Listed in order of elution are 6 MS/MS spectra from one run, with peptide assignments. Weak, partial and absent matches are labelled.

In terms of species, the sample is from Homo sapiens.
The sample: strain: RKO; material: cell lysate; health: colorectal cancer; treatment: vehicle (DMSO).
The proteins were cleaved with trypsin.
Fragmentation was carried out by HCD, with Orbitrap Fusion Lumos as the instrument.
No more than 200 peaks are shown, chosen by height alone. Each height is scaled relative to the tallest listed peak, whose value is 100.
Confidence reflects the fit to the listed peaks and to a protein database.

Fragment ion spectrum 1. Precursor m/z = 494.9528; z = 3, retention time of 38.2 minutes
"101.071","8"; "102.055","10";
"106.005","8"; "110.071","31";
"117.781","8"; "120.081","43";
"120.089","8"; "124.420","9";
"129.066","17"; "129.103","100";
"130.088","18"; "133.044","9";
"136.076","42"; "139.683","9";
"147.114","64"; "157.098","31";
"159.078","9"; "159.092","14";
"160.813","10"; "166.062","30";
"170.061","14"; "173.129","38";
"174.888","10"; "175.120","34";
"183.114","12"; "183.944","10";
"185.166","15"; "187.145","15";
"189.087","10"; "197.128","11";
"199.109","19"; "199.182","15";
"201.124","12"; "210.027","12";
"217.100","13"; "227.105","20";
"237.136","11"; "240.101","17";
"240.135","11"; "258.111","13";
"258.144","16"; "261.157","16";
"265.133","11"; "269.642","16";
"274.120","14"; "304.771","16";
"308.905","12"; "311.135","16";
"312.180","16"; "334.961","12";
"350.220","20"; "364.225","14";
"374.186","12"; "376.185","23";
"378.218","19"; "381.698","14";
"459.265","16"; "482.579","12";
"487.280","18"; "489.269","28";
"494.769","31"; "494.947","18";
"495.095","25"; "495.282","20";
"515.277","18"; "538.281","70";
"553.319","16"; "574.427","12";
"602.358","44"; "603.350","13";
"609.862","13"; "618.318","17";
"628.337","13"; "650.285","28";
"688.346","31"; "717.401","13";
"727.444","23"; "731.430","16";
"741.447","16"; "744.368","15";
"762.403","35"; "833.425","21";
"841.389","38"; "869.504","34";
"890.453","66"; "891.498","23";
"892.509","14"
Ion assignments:
imm(Q)	101.07
imm(H)	110.07
y1-H2O	129.10
y1-NH3	130.09
y1	147.11
b1	166.06
a2	237.14
b4 2+	258.14
y2	261.16
b2	265.13
a3	350.22
b3	378.22
a4	487.28
precursor-NH3 3+	489.27
b4	515.28
y9 2+	553.32
y10 2+	609.86
y6	741.45
y7	869.50
Call: (+27.99)-HVLHVQLNRPNK
Confidence: probable
Protein's organism: Homo sapiens
Precursor neutral mass: 1481.837 Da
Order taken from the database: L7-P10

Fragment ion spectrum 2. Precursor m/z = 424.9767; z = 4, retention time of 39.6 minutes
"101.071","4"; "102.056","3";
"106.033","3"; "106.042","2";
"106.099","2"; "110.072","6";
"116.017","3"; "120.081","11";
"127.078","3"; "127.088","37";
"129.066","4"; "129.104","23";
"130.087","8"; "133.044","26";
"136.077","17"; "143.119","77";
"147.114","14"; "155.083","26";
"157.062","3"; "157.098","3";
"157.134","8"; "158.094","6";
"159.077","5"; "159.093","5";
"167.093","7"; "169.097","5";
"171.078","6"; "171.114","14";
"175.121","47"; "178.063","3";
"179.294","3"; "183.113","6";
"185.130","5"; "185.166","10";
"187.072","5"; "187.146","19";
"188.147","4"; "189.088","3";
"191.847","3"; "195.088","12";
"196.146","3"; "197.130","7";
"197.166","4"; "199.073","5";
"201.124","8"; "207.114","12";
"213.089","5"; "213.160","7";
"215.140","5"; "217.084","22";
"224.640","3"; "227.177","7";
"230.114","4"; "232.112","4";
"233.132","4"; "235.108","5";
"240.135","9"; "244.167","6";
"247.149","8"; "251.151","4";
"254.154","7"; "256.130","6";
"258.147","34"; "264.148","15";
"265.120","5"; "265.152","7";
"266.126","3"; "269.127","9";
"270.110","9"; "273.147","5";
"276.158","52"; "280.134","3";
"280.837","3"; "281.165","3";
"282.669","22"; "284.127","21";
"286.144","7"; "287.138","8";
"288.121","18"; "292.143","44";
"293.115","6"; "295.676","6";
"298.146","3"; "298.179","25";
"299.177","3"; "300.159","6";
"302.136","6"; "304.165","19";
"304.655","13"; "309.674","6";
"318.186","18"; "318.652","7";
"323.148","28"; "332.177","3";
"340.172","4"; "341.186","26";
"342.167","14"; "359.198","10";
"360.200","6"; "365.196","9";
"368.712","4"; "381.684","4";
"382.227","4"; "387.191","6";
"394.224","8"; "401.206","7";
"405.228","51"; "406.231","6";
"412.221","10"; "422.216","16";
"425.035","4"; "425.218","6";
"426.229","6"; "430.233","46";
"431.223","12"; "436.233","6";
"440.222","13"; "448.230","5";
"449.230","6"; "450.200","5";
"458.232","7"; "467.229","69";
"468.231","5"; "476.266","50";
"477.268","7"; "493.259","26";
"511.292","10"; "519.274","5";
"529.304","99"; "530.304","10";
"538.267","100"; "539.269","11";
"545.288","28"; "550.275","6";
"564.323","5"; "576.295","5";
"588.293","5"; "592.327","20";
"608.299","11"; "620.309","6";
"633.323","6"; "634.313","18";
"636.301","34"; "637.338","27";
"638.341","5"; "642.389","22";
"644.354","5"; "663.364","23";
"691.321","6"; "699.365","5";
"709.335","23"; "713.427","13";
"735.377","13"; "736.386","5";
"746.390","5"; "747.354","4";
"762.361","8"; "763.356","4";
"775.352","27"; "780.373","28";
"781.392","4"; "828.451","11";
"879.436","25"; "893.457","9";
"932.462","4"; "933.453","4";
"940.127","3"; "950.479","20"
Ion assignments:
imm(Q)	101.07
imm(E)	102.06
imm(H)	110.07
y1-H2O	129.10
y1-NH3	130.09
a2	143.12
y1	147.11
b2	171.11
y2-H2O	258.15
ATD-H2O internal	270.11
y2	276.16
ATD internal	288.12
DAL internal	300.16
GHQ internal	323.15
b4	365.20
VATD internal	387.19
TDAL internal	401.21
GHQV internal	422.22
b9-H2O 2+	431.22
LGHQ internal	436.23
b9 2+	440.22
y8-H2O 2+	458.23
b10-NH3 2+	467.23
b5	493.26
b6	592.33
b7	663.36
y13 2+	735.38
b8-H2O	746.39
b9	879.44
b10-H2O	932.46
b10-NH3	933.45
b10	950.48
Call: GLGHQVATDALVAM(+57.02)EK
Confidence: likely
Precursor neutral mass: 1695.878 Da

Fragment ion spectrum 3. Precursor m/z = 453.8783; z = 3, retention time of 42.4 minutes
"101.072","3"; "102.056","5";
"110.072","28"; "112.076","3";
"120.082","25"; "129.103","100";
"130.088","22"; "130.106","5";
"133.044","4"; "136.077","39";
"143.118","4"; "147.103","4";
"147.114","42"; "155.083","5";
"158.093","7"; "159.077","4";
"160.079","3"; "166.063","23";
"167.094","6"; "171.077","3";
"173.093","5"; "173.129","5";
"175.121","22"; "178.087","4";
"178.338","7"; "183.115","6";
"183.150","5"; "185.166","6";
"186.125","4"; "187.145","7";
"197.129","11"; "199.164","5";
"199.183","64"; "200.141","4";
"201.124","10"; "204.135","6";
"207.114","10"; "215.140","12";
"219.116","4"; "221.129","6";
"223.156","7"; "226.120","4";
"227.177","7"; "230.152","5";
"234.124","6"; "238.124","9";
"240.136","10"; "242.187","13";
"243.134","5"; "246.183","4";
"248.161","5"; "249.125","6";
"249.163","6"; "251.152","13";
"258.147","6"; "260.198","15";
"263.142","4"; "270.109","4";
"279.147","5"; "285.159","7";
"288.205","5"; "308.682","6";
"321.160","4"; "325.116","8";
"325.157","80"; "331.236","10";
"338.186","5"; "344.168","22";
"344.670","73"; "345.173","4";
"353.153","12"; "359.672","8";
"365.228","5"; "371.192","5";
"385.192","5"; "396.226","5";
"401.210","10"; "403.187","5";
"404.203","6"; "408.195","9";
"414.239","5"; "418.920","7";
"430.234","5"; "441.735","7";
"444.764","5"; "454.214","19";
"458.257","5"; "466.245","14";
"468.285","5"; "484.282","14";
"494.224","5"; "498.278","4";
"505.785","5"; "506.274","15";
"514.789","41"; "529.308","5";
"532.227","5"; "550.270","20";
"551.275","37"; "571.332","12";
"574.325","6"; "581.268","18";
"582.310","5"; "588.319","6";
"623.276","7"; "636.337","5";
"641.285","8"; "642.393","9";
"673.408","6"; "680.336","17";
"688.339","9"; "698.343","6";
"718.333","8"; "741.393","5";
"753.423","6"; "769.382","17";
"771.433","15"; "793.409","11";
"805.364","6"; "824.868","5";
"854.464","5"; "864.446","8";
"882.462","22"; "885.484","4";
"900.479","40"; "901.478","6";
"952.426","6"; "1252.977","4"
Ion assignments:
imm(Q)	101.07
imm(E)	102.06
imm(H)	110.07
imm(F)	120.08
imm(Y)	136.08
y1-NH3	158.09
b1	166.06
y1	175.12
a2	251.15
b2	279.15
y2-NH3	321.16
y2	338.19
y5 2+	359.67
y6 2+	403.19
b3	408.20
y3	466.25
y4	581.27
y5	718.33
y6	805.36
y7	952.43
Call: (+27.99)-HLEFSHDQYR
Confidence: likely
Precursor neutral mass: 1358.613 Da

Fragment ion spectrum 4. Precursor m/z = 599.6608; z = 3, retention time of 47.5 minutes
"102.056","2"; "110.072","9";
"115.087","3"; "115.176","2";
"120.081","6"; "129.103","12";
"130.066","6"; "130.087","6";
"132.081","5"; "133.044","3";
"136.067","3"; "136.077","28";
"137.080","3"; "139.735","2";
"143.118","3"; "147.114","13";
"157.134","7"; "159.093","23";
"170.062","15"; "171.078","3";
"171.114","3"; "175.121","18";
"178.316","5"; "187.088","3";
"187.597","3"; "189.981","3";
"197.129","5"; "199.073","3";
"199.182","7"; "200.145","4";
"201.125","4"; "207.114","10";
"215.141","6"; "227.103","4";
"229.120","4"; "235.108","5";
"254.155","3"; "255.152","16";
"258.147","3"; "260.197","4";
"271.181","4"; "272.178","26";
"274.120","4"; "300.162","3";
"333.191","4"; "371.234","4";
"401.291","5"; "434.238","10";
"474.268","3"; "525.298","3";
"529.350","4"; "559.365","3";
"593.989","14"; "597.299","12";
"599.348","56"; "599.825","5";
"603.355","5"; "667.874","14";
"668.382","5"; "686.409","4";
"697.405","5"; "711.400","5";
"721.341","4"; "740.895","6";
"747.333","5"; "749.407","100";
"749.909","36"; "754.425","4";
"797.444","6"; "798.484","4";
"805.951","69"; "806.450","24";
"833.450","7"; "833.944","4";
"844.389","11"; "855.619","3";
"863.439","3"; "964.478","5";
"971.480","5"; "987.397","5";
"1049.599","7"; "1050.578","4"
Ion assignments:
imm(H)	110.07
imm(Y)	136.08
imm(Y) 13C	137.08
imm(W)	159.09
y1	175.12
y2-NH3	271.18
a2	272.18
y3	401.29
y9 2+	525.30
y4	529.35
precursor-NH3 3+	593.99
y10 2+	603.36
y11 2+	667.87
y11 2+ 13C	668.38
y12-NH3 2+	740.90
y12 2+	749.41
y12 2+ 13C	749.91
y13-NH3 2+	797.44
y13 2+	805.95
y13 2+ 13C	806.45
y9	1049.60
Call: WLYQ(+0.98)RPQASHQLLR
Confidence: probable
Protein's organism: Homo sapiens
Precursor neutral mass: 1795.961 Da
Order taken from the database: P6-H10

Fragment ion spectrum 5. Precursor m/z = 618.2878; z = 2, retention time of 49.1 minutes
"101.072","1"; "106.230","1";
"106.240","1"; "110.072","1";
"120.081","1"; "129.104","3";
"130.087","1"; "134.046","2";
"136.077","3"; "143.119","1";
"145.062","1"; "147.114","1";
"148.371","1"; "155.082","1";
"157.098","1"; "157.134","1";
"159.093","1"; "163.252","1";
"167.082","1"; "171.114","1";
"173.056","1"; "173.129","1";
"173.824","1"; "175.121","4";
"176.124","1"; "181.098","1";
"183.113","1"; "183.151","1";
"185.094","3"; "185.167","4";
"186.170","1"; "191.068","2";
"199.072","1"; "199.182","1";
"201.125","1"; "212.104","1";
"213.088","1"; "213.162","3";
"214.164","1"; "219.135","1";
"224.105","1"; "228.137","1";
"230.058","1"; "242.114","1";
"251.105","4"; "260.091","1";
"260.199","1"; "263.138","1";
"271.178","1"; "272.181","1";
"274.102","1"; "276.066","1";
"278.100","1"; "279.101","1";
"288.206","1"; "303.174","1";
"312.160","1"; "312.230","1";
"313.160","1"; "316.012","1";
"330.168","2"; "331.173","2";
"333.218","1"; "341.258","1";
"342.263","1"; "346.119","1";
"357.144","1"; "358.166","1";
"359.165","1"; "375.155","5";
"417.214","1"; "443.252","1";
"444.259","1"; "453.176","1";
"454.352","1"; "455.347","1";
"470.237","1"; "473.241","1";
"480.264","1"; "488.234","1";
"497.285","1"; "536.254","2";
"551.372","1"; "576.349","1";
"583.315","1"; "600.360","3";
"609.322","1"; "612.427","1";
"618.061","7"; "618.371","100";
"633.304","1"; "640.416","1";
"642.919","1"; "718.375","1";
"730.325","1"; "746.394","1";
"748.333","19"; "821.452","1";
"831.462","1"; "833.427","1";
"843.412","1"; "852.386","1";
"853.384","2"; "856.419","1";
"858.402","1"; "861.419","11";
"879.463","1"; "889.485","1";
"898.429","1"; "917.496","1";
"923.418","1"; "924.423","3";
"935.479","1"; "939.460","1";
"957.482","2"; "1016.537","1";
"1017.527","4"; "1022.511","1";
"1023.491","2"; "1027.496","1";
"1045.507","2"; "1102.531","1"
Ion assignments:
y1	134.05
imm(Y)	136.08
SG internal	145.06
PS-CO internal	157.10
PS-H2O internal	167.08
y2-H2O	173.06
PS internal	185.09
y2	191.07
PD internal	213.09
PSG-H2O internal	224.11
PSG internal	242.11
a2	251.11
y3-H2O	260.09
y3	278.10
y4-H2O	357.14
y4	375.16
y9-H2O 2+	470.24
y5	488.23
b4	536.25
b5	633.30
b6-H2O	730.33
b6	748.33
a7	833.43
b7-H2O	843.41
y8	856.42
b7	861.42
y9-H2O	939.46
y9	957.48
b9-H2O	1027.50
b9	1045.51
b10	1102.53
Call: DYTRPDLPSGD
Confidence: confident
Precursor neutral mass: 1234.561 Da
Order taken from the database: D1-Y2

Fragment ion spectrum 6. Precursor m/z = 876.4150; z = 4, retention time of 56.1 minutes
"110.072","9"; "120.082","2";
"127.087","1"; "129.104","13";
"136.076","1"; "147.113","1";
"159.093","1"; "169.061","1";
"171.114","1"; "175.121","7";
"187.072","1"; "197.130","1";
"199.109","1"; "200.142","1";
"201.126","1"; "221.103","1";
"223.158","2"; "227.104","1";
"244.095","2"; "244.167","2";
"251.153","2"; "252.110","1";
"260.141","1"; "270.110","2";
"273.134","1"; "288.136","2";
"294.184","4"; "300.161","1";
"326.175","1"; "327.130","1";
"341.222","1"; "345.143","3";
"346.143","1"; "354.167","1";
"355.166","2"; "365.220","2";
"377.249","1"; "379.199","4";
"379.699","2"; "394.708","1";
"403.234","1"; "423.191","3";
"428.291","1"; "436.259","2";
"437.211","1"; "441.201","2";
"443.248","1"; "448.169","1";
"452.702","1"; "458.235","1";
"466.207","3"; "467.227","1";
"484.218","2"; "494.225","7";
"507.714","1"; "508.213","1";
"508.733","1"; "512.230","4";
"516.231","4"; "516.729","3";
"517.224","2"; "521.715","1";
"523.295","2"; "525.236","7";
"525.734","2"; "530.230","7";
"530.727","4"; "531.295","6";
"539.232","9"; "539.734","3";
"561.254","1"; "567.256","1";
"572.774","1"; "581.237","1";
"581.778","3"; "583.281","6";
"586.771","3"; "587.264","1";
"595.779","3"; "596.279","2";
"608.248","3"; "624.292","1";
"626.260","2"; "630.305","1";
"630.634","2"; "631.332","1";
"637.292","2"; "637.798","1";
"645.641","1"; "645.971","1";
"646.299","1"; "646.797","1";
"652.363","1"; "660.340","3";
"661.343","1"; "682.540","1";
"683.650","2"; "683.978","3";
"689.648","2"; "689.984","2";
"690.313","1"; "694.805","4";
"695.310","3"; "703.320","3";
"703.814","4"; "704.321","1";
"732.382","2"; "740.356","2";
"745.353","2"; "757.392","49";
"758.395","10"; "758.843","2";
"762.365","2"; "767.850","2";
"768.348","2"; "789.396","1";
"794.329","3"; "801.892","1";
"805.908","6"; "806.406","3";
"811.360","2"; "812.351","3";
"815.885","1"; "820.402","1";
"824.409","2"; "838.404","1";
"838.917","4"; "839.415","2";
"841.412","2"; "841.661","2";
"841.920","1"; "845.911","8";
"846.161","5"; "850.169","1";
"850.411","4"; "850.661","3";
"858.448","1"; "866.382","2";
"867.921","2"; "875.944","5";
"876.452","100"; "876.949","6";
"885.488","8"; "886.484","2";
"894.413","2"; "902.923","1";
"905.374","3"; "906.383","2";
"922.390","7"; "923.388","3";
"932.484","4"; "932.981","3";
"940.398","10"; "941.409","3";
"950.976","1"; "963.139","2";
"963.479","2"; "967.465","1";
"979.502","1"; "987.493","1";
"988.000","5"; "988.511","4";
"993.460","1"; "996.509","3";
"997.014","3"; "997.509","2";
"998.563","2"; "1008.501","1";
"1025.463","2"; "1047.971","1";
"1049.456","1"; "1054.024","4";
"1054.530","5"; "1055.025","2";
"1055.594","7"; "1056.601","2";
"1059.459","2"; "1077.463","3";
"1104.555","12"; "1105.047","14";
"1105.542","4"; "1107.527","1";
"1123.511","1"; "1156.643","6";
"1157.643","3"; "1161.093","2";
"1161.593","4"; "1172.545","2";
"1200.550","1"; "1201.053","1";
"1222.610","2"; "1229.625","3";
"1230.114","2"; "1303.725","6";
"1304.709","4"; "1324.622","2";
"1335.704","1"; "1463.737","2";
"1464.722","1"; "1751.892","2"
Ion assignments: none
Call: not identified
Precursor neutral mass: 3501.631 Da